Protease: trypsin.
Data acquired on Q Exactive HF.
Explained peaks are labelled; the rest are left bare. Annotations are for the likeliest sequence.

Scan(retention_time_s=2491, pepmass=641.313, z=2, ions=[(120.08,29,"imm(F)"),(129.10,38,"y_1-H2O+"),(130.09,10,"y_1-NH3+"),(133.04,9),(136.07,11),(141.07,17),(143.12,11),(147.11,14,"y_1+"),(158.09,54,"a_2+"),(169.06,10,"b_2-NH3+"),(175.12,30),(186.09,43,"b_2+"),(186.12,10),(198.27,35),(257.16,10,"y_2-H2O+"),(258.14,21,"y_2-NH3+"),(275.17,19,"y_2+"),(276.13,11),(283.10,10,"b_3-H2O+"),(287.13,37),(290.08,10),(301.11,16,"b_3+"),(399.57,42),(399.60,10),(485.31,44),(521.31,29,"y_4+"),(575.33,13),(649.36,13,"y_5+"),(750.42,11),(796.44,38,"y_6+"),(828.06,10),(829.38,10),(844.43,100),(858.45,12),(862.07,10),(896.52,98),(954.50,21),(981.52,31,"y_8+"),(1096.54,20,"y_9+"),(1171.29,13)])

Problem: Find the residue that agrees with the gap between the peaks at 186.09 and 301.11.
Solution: They sit 115.02 apart, and that matches aspartate (D) (residue mass 115.03).

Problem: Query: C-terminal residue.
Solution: Lysine, K.

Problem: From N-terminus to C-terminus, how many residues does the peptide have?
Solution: 11 residues.

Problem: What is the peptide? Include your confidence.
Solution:
1. NADGQFQFVQK | high